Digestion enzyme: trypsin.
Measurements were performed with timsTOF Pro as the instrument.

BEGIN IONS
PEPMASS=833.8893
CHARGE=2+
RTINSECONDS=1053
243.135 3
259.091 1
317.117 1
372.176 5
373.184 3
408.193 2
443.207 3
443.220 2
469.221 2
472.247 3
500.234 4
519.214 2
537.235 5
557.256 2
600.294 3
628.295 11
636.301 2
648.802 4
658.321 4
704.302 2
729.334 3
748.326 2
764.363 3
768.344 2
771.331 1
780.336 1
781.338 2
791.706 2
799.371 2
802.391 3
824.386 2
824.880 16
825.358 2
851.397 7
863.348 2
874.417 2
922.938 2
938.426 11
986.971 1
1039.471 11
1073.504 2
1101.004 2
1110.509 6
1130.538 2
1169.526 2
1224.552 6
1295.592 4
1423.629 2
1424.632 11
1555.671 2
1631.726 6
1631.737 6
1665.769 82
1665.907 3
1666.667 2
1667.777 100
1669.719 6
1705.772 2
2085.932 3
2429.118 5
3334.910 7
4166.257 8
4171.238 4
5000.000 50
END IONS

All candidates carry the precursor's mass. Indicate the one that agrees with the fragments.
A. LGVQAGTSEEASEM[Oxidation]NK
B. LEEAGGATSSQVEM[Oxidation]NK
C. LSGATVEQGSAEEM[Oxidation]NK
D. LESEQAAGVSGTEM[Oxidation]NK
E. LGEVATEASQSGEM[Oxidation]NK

Candidate B. Tally of matched b and y ions: 3 for A, 19 for B, 3 for C, 7 for D and 4 for E.

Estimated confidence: confident
Annotated peaks: 408.193 = y3, 537.235 = y4, 636.301 = y5, 764.363 = y6, 851.397 = y7, 938.426 = y8, 1039.471 = y9, 1110.509 = y10, 1224.552 = y12, 1295.592 = y13, 1424.632 = y14, 243.135 = b2, 372.176 = b3, 443.207 = b4, 500.234 = b5, 557.256 = b6, 628.295 = b7, 729.334 = b8, 1130.538 = b12, 704.302 = y14-NH3(2+), 768.344 = y15-H2O(2+), 600.294 = a7, 824.880 = parent-H2O(2+), 825.358 = parent-NH3(2+)